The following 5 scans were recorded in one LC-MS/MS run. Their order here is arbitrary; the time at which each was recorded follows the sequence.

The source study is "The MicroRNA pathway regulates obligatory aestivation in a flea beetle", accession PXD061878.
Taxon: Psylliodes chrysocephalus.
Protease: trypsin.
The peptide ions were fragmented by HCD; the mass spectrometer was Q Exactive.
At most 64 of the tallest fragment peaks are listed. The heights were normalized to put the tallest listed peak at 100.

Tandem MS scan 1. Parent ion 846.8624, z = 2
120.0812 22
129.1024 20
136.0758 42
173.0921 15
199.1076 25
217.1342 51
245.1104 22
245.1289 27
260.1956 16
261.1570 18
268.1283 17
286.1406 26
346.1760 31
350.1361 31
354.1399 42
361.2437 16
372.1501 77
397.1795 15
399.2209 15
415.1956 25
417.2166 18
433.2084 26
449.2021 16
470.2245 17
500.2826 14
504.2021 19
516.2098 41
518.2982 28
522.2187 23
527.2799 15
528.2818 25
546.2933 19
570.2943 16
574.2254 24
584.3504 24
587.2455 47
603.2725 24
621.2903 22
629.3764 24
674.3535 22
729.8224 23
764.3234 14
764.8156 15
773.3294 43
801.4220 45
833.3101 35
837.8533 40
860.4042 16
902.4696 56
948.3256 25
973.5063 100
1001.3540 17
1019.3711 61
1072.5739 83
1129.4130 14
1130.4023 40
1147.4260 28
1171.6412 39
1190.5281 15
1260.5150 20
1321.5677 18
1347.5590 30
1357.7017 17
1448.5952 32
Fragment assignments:
mz,ion
372.1501,y3+
574.2254,y5+
833.3101,y8+
948.3256,y9+
1019.3711,y10+
1147.4260,y11+
1260.5150,y12+
1347.5590,y13+
1448.5952,y14+
773.3294,y15++
245.1289,b2+
346.1760,b3+
433.2084,b4+
546.2933,b5+
674.3535,b6+
860.4042,b8+
1190.5281,b12+
1321.5677,b13+
729.8224,b14++
354.1399,y3-H2O+
1001.3540,y10-H2O+
1129.4130,y11-H2O+
1130.4023,y11-NH3+
764.3234,y15-H2O++
764.8156,y15-NH3++
415.1956,b4-H2O+
528.2818,b5-H2O+
217.1342,a2+
518.2982,a5+
837.8533,precursor-H2O++
199.1076,int. PT
268.1283,int. PTS-H2O
286.1406,int. PTS
399.2209,int. PTSL
527.2799,int. PTSLQ
120.0812,immonium F
Best match: FPTSLQADGSDAMHTD (99%)
RT (min): 40.3

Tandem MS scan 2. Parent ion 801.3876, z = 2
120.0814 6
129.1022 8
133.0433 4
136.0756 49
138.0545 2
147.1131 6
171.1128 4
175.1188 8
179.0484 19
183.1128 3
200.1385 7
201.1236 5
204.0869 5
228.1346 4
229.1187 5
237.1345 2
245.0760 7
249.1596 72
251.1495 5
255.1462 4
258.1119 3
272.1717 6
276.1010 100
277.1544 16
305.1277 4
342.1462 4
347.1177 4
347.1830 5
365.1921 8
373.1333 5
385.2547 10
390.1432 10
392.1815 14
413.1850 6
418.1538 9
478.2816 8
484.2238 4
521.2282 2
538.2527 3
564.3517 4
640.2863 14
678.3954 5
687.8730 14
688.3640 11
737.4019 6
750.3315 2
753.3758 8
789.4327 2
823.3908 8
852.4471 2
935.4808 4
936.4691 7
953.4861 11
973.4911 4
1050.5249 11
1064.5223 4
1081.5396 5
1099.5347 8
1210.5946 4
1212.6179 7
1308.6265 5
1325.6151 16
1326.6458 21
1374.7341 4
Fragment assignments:
mz,ion
179.0484,y1+
276.1010,y2+
390.1432,y3+
640.2863,y5+
753.3758,y6+
852.4471,y7+
953.4861,y8+
1081.5396,y9+
1210.5946,y10+
1325.6151,y11+
277.1544,b2+
392.1815,b3+
521.2282,b4+
750.3315,b6+
1099.5347,b9+
1212.6179,b10+
935.4808,y8-H2O+
936.4691,y8-NH3+
1064.5223,y9-NH3+
249.1596,a2+
183.1128,int. TV-H2O
200.1385,int. IN-CO
201.1236,int. TV
228.1346,int. IN
229.1187,int. ID
245.0760,int. DE
251.1495,int. IH
365.1921,int. HIN
373.1333,int. DEQ
133.0433,immonium C(cam)
136.0756,immonium Y
Best match: YIDEQTVIHINPC[Carbamidomethyl] (99%)
RT (min): 49.0

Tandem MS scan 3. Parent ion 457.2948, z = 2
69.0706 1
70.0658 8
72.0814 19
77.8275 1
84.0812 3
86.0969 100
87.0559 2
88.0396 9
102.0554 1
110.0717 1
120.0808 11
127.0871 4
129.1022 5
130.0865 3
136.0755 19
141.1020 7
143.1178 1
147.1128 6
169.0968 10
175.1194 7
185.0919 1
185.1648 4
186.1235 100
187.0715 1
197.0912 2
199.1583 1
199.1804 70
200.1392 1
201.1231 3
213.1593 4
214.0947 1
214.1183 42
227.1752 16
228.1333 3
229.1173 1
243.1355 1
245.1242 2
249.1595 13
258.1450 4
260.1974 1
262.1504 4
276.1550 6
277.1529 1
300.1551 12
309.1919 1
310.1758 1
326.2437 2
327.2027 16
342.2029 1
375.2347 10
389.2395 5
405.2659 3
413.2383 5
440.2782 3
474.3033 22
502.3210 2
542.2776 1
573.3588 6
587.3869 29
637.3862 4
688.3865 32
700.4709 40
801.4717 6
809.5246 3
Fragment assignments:
mz,ion
175.1194,y1+
262.1504,y2+
375.2347,y3+
474.3033,y4+
587.3869,y5+
700.4709,y6+
214.1183,b2+
327.2027,b3+
245.1242,y2-NH3+
197.0912,b2-NH3+
309.1919,b3-H2O+
310.1758,b3-NH3+
87.0559,a1+
186.1235,a2+
185.1648,int. VL-CO
199.1804,int. LL-CO
201.1231,int. IS
213.1593,int. VL
227.1752,int. LL
326.2437,int. VLL
72.0814,immonium V
86.0969,immonium L/I
Best match: NVLLVISR (99%)
RT (min): 41.0

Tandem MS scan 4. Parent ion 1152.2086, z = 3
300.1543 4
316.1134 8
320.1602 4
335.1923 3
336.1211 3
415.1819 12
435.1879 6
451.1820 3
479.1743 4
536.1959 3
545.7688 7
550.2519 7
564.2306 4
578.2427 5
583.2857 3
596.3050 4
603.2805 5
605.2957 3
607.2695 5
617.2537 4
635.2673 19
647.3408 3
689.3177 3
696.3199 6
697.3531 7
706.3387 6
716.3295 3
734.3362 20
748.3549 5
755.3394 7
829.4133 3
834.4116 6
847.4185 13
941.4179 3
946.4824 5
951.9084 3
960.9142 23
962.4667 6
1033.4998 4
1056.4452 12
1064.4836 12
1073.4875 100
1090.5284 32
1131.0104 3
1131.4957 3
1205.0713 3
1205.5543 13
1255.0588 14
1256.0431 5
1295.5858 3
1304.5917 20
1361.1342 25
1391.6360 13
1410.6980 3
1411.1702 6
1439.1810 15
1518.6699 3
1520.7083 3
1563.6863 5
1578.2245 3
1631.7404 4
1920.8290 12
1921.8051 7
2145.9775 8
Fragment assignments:
mz,ion
335.1923,y3+
596.3050,y5+
697.3531,y6+
834.4116,y7+
962.4667,y9+
1033.4998,y10+
1090.5284,y11+
545.7688,y11++
1205.5543,y12+
603.2805,y12++
1391.6360,y13+
696.3199,y13++
1563.6863,y15+
1920.8290,y18+
960.9142,y18++
2145.9775,y20+
1073.4875,y20++
1131.0104,y21++
1255.0588,y23++
1304.5917,y24++
1361.1342,y25++
1439.1810,y27++
1520.7083,y28++
1578.2245,y29++
300.1543,b3+
415.1819,b4+
578.2427,b5+
635.2673,b6+
734.3362,b7+
847.4185,b8+
946.4824,b9+
951.9084,y18-H2O++
1064.4836,y20-H2O++
1295.5858,y24-H2O++
617.2537,b6-H2O+
716.3295,b7-H2O+
829.4133,b8-H2O+
550.2519,a5+
607.2695,a6+
706.3387,a7+
316.1134,int. AED
320.1602,int. YGV
336.1211,int. DYG
435.1879,int. DYGV
479.1743,int. AEDY
Best match: VAEDYGVIVTFDPKPMEGDWN[Deamidated]GAGAHTNFSTK (90%)
RT (min): 62.3

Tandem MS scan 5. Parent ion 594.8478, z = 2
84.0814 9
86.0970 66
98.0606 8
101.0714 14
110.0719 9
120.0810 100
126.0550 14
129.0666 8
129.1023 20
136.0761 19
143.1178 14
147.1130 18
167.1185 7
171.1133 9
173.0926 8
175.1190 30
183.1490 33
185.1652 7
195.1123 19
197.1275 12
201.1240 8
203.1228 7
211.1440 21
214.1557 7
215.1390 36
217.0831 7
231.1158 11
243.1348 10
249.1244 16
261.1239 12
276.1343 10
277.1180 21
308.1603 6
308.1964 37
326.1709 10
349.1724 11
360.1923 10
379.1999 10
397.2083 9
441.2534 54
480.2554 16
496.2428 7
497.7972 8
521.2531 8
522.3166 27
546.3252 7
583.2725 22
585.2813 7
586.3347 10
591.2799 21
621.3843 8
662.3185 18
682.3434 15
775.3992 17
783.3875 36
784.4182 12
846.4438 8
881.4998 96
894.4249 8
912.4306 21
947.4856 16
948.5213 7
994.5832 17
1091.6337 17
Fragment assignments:
mz,ion
175.1190,y1+
522.3166,y4+
621.3843,y5+
881.4998,y7+
441.2534,y7++
994.5832,y8+
497.7972,y8++
1091.6337,y9+
546.3252,y9++
195.1123,b2+
308.1964,b3+
167.1185,a2+
586.3347,precursor-NH3++
360.1923,int. PYV
86.0970,immonium L/I
110.0719,immonium H
136.0761,immonium Y
Best match: PPLPYVPHIR (99%)
RT (min): 35.6